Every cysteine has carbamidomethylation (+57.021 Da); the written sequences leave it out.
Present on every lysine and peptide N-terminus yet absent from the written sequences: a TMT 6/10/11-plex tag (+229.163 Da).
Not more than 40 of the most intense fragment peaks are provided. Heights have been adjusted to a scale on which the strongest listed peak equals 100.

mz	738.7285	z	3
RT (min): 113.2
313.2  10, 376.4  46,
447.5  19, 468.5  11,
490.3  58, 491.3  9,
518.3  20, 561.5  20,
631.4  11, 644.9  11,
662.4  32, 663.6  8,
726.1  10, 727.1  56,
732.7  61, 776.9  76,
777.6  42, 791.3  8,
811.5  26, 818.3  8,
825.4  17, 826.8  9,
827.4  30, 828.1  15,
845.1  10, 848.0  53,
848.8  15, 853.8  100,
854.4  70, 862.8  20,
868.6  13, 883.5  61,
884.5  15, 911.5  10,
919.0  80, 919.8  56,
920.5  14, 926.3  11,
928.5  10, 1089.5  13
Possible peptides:
1. QLNLIDYGDQYTANK, high
PTMs: only the fixed ones
Theoretical neutral mass: 2213.1734 Da
Matched intensity: 35%
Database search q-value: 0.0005
Taxon: Sparus aurata
Residues the ladder does not order: Q1-I5, G8-D9
Peak annotations: 376.4 = y1; 490.3 = y2; 662.4 = y4; 825.4 = y5; 644.9 = y9^2+; 811.5 = b5; 1089.5 = b7; 631.4 = b9^2+; 776.9 = b11^2+; 827.4 = b12^2+; 862.8 = b13^2+; 732.7 = parent-18^3+; 491.3 = y2 isotope

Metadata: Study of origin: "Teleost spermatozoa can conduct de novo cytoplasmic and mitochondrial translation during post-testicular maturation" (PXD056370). Sample species: Sparus aurata. The protease here was trypsin. The fragmentation method was CID. Fragment tolerance: 0.5 m/z.